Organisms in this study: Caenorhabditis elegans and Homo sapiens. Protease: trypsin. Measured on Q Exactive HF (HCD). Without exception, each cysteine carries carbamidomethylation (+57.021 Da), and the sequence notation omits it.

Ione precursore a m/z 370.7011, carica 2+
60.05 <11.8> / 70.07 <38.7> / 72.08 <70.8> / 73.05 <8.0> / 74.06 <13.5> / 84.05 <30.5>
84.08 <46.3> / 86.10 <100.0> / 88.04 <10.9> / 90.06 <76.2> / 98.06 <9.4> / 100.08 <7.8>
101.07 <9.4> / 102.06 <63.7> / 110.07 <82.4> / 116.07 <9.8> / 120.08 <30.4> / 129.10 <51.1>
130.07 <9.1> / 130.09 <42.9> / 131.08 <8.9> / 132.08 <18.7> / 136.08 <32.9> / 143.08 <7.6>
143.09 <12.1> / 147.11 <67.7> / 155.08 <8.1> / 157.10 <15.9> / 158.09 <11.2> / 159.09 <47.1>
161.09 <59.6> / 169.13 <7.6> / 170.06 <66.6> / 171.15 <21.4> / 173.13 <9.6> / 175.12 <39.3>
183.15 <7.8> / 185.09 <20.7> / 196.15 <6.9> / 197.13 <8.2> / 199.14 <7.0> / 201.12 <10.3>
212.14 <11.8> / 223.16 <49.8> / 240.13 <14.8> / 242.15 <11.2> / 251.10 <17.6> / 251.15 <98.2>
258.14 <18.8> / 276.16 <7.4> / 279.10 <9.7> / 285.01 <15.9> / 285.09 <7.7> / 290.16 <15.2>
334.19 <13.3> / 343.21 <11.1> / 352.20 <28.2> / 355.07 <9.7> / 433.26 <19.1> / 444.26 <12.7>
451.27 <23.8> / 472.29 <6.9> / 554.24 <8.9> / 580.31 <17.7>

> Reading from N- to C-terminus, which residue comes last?
Alanine, written A.

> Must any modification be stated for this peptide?
None to report.

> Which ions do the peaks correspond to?
* 90.06 = y1 +A
* 161.09 = y2 +A
* 251.15 = b2 +HL
* 352.20 = b3 +T
* 451.27 = b4 +V
* 580.31 = b5 +E
* 143.08 = y2-H2O
* 334.19 = b3-H2O
* 433.26 = b4-H2O
* 223.16 = a2
* 72.08 = V immonium
* 74.06 = T immonium
* 84.05 = E-H2O immonium
* 86.10 = L/I immonium
* 102.06 = E immonium
* 110.07 = H immonium

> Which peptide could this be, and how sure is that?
{"HLTVEAA": "highly likely"}

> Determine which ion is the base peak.
mz=86.10; ion=L/I immonium; description=the immonium ion of leucine or isoleucine

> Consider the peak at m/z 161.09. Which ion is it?
At m/z 161.09 the ion is y2, which denotes the last 2 residues (AA), charge 1+.

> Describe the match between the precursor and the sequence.
Calculated m/z 370.7005 implies an error of +1.6 ppm.